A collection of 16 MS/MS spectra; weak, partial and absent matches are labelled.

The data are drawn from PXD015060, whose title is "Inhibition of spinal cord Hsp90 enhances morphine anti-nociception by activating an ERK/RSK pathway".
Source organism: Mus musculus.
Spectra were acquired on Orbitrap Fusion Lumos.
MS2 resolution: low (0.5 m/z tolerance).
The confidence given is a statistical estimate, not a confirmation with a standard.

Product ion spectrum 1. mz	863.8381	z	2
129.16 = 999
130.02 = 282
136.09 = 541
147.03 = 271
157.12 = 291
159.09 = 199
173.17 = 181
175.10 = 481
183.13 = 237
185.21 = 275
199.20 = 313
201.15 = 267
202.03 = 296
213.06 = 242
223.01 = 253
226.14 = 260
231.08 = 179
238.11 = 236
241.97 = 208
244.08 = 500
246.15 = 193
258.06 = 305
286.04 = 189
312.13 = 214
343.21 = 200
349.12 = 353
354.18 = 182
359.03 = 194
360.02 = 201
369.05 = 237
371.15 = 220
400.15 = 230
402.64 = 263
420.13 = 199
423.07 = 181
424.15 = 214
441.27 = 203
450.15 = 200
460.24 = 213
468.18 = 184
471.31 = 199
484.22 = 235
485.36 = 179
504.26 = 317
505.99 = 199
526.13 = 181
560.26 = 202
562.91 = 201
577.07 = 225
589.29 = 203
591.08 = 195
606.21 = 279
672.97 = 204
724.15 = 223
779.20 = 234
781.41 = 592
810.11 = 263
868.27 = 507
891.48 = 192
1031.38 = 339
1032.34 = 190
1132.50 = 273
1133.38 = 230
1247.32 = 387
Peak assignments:
| m/z | ion |
|---|---|
| 129.16 | a2 |
| 136.09 | Imm-Y |
| 157.12 | b2 or y1-H2O |
| 175.10 | y1 |
| 246.15 | y2 |
| 349.12 | y3 |
| 400.15 | b4 |
| 560.26 | y5-NH3 |
| 577.07 | y5 |
| 724.15 | y6 |
| 781.41 | y7 |
| 868.27 | y8 |
| 1031.38 | y9 |
| 1032.34 | y9 iso1 |
| 1132.50 | b10-H2O |
Candidate: GVNEDT[+79.9663]YSGFLDCAR
Posterior probability: 0.98
Modified residues: phosphorylation on T6
Monoisotopic mass: 1725.6706 Da
Neutral mass: 1725.662 Da

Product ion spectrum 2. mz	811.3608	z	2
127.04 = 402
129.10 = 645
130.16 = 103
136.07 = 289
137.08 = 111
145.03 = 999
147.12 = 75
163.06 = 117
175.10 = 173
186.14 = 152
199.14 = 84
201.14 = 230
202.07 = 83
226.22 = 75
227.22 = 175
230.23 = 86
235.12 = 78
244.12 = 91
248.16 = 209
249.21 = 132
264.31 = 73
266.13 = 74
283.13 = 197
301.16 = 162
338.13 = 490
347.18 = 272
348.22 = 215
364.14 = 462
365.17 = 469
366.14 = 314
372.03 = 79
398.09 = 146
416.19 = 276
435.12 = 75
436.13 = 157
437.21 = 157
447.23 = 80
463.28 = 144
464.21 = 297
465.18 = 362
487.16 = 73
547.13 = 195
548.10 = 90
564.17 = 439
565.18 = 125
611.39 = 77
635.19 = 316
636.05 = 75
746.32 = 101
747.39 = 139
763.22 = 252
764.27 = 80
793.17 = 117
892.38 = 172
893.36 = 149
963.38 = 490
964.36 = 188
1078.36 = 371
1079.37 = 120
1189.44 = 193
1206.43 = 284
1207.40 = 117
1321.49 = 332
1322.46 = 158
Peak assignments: none made
Candidate: no confident match
Neutral mass: 1620.707 Da

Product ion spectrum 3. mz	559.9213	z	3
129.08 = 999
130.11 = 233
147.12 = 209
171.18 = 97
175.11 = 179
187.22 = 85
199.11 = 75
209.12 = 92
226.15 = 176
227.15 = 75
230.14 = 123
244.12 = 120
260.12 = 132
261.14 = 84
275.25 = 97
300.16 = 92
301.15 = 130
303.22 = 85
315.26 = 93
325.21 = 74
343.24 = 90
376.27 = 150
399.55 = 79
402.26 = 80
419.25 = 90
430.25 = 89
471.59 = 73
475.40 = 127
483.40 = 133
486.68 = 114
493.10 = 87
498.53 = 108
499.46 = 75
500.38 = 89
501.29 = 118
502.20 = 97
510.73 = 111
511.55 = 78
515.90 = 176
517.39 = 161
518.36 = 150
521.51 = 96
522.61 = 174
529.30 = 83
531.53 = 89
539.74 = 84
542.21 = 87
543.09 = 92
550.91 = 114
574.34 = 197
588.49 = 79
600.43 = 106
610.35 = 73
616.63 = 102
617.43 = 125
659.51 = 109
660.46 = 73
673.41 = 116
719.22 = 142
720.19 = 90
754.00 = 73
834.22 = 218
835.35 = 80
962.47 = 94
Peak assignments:
| m/z | ion |
|---|---|
| 129.08 | y1-H2O |
| 147.12 | y1 |
| 260.12 | b4 2+ or y5-H3PO4 2+ |
| 517.39 | y13 3+ |
| 531.53 | b9 2+ or y10-H3PO4 2+ |
| 673.41 | y11 2+ |
| 719.22 | b6 |
| 834.22 | b7 |
| 835.35 | b7 iso1 |
| 962.47 | b8 |
Candidate: KM[+15.9949]GWTVDKVSSES[+79.9663]K
Posterior probability: 0.35
Lower-ranked matches: KM[+15.9949]GWTVDKVSS[+79.9663]ESK, 0.35; KM[+15.9949]GWTVDKVS[+79.9663]SESK, 0.25
Same sequence; the site is what is uncertain.
Neutral mass: 1676.742 Da

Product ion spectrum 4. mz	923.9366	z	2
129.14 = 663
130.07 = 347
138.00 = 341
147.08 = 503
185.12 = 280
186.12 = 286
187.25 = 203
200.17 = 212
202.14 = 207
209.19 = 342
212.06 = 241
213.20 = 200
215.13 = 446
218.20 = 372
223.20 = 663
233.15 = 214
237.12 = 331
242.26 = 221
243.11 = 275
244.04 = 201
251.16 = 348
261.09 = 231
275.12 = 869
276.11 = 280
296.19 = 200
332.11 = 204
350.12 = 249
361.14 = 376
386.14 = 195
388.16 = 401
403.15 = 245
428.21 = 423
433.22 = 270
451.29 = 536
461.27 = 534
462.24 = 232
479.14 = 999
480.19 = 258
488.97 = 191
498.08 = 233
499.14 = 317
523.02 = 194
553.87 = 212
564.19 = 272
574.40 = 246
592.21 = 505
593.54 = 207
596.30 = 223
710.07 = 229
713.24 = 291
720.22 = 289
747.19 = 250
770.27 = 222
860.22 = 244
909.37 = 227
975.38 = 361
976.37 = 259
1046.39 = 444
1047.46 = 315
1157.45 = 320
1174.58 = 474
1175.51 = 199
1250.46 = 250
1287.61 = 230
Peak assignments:
| m/z | ion |
|---|---|
| 147.08 | y1 |
| 275.12 | y2 |
| 388.16 | y3 |
| 403.15 | a3 |
| 574.40 | y5 |
| 1046.39 | y8 |
| 1047.46 | y8 iso1 |
| 1174.58 | y9 |
| 1175.51 | y9 iso1 |
| 1287.61 | y10 |
Candidate: [+42.0106]-EMKELQTQY[+79.9663]DALKK
Posterior probability: 0.98
Modified residues: acetylation on the N-terminus and phosphorylation on Y9
Monoisotopic mass: 1845.8584 Da
Neutral mass: 1845.859 Da

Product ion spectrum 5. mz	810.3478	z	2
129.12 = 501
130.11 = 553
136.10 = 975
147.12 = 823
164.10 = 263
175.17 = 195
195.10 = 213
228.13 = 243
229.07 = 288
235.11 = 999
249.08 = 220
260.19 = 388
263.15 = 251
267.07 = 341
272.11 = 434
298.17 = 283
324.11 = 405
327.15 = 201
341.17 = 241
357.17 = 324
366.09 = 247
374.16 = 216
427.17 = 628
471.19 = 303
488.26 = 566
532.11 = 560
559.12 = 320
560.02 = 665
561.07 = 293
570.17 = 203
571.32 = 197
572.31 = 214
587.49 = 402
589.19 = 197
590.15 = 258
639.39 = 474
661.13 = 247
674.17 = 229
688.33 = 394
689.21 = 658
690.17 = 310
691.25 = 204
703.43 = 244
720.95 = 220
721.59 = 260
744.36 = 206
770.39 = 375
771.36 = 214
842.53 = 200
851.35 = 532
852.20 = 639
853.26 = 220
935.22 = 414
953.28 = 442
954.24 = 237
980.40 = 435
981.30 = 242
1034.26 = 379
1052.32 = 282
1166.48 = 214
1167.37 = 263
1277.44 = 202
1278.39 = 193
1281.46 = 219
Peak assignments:
| m/z | ion |
|---|---|
| 129.12 | y1-H2O |
| 136.10 | Imm-Y |
| 147.12 | y1 |
| 235.11 | a2 |
| 260.19 | y2 |
| 263.15 | b2 |
| 366.09 | b3 |
| 374.16 | y3 |
| 488.26 | y4 |
| 587.49 | y5 |
| 688.33 | b12-H3PO4 2+ |
| 689.21 | b6 |
| 690.17 | b6 iso1 |
| 852.20 | b7 |
| 853.26 | b7 iso1 |
Candidate: VYCGHEYT[+79.9663]VNNLK
Posterior probability: 0.75
Lower-ranked matches: VY[+79.9663]CGHEYTVNNLK, 0.20; VYCGHEY[+79.9663]TVNNLK, 0.05
Same sequence; the site is what is uncertain.
Neutral mass: 1618.681 Da

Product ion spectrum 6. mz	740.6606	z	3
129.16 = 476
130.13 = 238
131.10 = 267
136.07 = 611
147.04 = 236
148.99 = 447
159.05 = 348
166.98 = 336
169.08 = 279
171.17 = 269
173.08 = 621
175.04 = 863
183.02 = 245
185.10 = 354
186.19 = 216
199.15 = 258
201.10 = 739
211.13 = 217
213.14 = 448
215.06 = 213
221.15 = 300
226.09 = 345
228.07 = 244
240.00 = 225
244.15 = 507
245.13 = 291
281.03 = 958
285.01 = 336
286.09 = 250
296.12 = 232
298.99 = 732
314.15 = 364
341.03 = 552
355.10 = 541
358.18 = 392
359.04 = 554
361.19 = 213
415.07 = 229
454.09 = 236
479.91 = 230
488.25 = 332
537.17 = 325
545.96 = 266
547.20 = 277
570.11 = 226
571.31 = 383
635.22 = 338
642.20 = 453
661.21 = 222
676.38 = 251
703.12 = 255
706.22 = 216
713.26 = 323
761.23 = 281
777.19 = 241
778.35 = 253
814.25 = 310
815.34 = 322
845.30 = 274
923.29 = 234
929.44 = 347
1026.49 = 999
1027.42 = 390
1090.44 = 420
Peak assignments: none made
Candidate: unassigned
Neutral mass: 2218.960 Da

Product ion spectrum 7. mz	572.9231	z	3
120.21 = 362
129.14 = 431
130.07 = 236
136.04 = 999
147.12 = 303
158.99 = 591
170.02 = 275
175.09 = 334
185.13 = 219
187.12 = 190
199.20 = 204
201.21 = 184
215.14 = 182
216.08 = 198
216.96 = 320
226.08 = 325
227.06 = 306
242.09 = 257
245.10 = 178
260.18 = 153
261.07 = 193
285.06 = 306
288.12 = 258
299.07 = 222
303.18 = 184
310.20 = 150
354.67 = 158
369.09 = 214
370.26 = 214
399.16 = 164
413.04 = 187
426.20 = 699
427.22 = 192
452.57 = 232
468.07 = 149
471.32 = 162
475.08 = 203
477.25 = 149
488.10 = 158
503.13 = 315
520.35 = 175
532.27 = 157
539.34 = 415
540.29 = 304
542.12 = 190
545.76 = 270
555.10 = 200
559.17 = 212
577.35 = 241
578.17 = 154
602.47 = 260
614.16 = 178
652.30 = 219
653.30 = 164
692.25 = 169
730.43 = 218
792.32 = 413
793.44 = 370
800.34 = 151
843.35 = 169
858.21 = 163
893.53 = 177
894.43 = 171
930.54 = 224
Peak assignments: none made
Candidate: unidentified
Neutral mass: 1715.747 Da

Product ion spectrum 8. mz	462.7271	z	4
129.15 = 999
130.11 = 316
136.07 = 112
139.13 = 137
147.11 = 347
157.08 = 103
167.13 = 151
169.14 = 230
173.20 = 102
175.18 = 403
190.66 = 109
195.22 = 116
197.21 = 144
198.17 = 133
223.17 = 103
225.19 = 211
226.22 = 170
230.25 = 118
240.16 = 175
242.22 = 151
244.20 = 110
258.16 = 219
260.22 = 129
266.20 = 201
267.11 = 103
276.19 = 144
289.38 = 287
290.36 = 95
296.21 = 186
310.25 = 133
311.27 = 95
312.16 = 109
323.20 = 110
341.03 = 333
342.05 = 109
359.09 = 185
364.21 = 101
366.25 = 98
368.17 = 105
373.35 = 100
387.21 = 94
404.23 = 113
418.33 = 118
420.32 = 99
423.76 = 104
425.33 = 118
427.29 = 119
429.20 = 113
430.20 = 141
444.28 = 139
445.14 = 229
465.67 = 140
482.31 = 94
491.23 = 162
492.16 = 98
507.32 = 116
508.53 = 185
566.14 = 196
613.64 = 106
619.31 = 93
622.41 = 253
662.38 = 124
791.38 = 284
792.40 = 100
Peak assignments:
| m/z | ion |
|---|---|
| 129.15 | y1-H2O |
| 147.11 | y1 |
| 225.19 | b2-NH3 |
| 242.22 | b2 |
| 258.16 | y2-H2O |
| 276.19 | y2 |
| 368.17 | b7-H3PO4 2+ or y6 2+ |
| 387.21 | y3-NH3 |
| 404.23 | y3 |
| 491.23 | y4 |
| 507.32 | b5-H3PO4 |
| 619.31 | y5 |
| 622.41 | y11 2+ |
| 791.38 | y7 |
| 792.40 | y7 iso1 |
Candidate: LKS[+79.9663]PVLDSHGDKSQEK
Posterior probability: 0.95
Modified residues: phosphorylation on S3
Monoisotopic mass: 1846.8826 Da
Neutral mass: 1846.879 Da

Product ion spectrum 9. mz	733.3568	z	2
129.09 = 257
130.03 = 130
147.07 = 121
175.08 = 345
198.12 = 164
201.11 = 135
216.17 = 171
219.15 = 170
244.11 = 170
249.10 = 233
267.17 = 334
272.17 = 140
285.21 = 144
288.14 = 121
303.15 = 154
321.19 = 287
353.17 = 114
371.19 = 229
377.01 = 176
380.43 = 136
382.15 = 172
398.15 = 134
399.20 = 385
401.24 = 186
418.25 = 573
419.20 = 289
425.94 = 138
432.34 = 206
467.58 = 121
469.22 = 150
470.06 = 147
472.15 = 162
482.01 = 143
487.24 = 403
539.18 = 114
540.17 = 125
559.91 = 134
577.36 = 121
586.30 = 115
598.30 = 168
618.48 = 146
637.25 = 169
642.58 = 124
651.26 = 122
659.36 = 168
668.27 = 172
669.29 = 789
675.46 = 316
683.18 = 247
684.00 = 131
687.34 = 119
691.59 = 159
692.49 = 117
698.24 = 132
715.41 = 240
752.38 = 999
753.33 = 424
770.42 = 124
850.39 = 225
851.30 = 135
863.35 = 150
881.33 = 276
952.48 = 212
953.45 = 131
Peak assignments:
| m/z | ion |
|---|---|
| 175.08 | y1 |
| 198.12 | b2-H2O |
| 216.17 | b2 |
| 285.21 | y2-H2O |
| 303.15 | b3 or y2 |
| 398.15 | b4-H2O |
| 399.20 | b4-NH3 |
| 469.22 | b5-H2O or y4-H2O |
| 487.24 | y4 or b5 |
| 598.30 | b6-H2O |
| 637.25 | y5-NH3 |
| 669.29 | y12 2+ |
| 752.38 | y7-H3PO4 |
| 753.33 | y6 |
| 850.39 | y7 |
| 851.30 | y7 iso1 |
| 881.33 | b9-H3PO4 or y8-H3PO4 |
| 952.48 | y9-H3PO4 |
| 953.45 | y9-H3PO4 iso1 |
Candidate: QSSLAEPVS[+79.9663]PSKR
Posterior probability: 0.95
Modified residues: phosphorylation on S9
Monoisotopic mass: 1464.6974 Da
Neutral mass: 1464.699 Da

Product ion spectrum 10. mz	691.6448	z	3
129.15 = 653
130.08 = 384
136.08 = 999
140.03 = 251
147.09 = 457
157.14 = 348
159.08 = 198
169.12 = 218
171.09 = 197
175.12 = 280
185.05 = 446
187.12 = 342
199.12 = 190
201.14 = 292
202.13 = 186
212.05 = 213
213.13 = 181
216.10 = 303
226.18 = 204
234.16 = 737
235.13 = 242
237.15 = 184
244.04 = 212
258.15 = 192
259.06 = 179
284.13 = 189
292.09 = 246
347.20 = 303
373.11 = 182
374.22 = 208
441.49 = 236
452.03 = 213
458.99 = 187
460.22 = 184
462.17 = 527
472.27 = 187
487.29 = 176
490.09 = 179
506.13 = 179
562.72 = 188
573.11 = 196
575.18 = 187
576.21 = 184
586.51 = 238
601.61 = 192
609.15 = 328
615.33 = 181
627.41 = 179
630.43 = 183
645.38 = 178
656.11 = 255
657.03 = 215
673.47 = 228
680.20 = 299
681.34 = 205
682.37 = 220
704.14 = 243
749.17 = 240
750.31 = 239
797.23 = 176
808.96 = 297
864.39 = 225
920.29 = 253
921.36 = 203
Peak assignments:
| m/z | ion |
|---|---|
| 147.09 | y1 |
| 157.14 | a2 |
| 185.05 | b2 |
| 216.10 | y2-H2O |
| 234.16 | y2 |
| 347.20 | y3 |
| 462.17 | y4 |
| 609.15 | y5 |
| 680.20 | y6 |
| 864.39 | y8 |
| 920.29 | b16 2+ |
Candidate: ALIT[+79.9663]LS[+79.9663]GDT[+79.9663]PALAFDLSK
Posterior probability: 0.90
Modified residues: phosphorylation on T4, phosphorylation on S6 and phosphorylation on T9
Monoisotopic mass: 2071.8921 Da
Neutral mass: 2071.913 Da

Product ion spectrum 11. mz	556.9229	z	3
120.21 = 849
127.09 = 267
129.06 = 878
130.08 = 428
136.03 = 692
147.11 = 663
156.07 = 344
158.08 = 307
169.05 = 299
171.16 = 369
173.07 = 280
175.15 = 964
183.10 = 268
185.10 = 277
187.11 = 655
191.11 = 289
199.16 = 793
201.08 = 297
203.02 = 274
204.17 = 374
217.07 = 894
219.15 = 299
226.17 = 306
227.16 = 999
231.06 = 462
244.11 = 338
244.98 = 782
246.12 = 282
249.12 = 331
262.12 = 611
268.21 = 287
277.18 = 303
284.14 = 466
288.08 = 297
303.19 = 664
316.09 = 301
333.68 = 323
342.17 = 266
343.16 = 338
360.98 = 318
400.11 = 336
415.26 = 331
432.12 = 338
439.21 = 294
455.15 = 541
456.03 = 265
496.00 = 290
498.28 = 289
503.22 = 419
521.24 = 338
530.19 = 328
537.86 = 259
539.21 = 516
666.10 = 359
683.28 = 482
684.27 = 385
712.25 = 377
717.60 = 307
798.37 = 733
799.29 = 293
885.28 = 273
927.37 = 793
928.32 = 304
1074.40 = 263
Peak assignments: none made
Candidate: none found
Neutral mass: 1667.747 Da

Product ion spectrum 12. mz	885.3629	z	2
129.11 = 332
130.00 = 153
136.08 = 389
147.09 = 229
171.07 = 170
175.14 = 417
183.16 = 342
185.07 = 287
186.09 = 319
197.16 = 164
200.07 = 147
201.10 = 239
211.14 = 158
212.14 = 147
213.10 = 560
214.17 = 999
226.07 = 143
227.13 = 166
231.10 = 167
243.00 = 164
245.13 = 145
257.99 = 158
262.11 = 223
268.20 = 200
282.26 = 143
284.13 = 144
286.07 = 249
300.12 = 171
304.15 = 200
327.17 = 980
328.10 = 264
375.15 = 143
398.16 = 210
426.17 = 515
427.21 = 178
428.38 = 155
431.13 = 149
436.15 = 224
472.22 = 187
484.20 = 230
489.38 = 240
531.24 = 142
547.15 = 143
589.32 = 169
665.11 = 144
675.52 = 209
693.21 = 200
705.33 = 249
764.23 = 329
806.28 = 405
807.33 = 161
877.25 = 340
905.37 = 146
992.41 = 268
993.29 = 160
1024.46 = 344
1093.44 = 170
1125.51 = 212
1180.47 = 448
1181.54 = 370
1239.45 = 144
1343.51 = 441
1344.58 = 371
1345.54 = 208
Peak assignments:
| m/z | ion |
|---|---|
| 171.07 | b2-H3PO4 |
| 175.14 | y1 |
| 286.07 | b3-H3PO4 |
| 436.15 | y4 |
| 531.24 | b4 |
| 547.15 | b5-H3PO4 or y5-H2O |
| 693.21 | y6 |
| 764.23 | y7 |
| 877.25 | y8 |
| 1024.46 | y9 |
| 1125.51 | y10 |
| 1239.45 | y11 |
Candidate: TS[+79.9663]DFNTFLAQEGCTR
Posterior probability: 0.75
Lower-ranked matches: T[+79.9663]SDFNTFLAQEGCTR, 0.25
Same sequence; the site is what is uncertain.
Neutral mass: 1768.711 Da

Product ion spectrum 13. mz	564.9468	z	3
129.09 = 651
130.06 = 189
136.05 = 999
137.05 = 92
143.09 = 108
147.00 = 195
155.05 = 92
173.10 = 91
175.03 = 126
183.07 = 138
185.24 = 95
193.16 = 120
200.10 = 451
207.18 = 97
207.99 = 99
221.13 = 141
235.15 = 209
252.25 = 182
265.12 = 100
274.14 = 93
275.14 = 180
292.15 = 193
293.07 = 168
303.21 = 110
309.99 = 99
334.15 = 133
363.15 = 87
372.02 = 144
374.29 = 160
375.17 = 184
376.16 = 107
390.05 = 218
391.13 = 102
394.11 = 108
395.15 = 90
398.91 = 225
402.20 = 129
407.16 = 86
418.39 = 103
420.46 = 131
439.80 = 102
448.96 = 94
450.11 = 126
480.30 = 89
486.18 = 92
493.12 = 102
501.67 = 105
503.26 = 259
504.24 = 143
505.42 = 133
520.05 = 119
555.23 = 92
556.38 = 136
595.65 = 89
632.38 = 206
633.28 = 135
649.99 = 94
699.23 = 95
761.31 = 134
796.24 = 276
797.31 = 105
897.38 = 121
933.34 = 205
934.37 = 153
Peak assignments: none made
Candidate: not identified
Neutral mass: 1691.819 Da

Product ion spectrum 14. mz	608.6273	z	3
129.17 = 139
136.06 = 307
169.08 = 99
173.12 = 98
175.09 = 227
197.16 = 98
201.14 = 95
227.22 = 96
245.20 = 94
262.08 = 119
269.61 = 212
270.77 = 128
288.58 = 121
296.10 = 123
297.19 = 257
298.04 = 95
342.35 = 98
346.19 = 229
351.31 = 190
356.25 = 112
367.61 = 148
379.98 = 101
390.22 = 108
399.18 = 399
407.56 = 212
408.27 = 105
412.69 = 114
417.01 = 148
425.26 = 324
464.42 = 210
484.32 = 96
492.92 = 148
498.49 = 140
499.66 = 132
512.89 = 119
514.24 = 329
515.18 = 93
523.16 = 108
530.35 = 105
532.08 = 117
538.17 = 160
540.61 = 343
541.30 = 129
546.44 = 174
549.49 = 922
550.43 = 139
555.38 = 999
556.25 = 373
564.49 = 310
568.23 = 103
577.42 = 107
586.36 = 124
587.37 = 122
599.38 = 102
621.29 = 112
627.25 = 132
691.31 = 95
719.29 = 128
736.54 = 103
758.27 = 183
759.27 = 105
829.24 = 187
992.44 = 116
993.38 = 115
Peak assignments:
| m/z | ion |
|---|---|
| 136.06 | Imm-Y |
| 175.09 | y1 |
| 262.08 | y2 |
| 399.18 | y3 |
| 417.01 | b7 2+ |
| 425.26 | b4-H3PO4 |
| 498.49 | b8 2+ |
| 514.24 | y4 |
| 515.18 | y4 iso1 |
| 523.16 | b4 |
| 599.38 | b10 2+ |
| 621.29 | b6-H3PO4 |
| 627.25 | y5 |
| 691.31 | a6 |
| 719.29 | b6 |
| 758.27 | y6 |
| 759.27 | y6 iso1 |
| 992.44 | y8 |
Candidate: GRQT[+79.9663]PVLYAMLDHSR
Posterior probability: 0.99
Modified residues: phosphorylation on T4
Monoisotopic mass: 1822.8550 Da
Neutral mass: 1822.860 Da

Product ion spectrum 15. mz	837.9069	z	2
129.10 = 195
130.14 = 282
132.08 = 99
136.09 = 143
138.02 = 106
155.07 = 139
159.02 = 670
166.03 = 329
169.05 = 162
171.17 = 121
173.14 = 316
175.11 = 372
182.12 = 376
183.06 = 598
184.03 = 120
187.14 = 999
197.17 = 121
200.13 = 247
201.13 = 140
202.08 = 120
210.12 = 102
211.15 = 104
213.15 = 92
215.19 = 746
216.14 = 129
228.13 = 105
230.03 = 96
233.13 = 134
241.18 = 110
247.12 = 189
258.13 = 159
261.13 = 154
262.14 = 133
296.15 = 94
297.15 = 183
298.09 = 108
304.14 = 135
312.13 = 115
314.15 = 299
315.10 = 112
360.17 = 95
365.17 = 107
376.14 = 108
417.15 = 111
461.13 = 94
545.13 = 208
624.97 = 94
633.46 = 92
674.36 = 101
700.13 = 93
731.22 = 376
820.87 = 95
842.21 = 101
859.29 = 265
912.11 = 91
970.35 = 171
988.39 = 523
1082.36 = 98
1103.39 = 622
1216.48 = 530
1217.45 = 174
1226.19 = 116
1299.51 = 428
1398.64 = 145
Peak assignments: none made
Candidate: not identified
Neutral mass: 1673.799 Da

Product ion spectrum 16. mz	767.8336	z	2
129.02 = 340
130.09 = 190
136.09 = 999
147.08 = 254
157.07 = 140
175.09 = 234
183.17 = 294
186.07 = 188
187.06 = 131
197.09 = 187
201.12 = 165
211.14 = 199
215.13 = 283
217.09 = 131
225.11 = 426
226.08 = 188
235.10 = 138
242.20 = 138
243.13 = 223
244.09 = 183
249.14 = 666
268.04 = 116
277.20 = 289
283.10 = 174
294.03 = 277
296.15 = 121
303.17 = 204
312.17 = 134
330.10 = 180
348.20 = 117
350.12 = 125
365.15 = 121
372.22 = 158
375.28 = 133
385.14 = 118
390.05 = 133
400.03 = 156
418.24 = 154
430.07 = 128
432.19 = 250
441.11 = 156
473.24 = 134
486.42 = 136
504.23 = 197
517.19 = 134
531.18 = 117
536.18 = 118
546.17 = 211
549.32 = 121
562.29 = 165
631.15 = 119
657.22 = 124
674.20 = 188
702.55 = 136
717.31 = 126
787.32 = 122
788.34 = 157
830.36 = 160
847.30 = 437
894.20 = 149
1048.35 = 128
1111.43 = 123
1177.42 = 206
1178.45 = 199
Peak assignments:
| m/z | ion |
|---|---|
| 129.02 | y1-H2O |
| 147.08 | y1 |
| 249.14 | a2 |
| 277.20 | b2 |
| 303.17 | y3 |
| 418.24 | y4 |
| 546.17 | y5 |
| 674.20 | y6 |
| 787.32 | y7 |
| 1111.43 | y10-NH3 |
Candidate: YLECS[+79.9663]ALQQDGVK as its M+1 isotope
Posterior probability: 0.98
Modified residues: phosphorylation on S5
Monoisotopic mass: 1532.6582 Da
Neutral mass: 1533.653 Da (M+1 peak)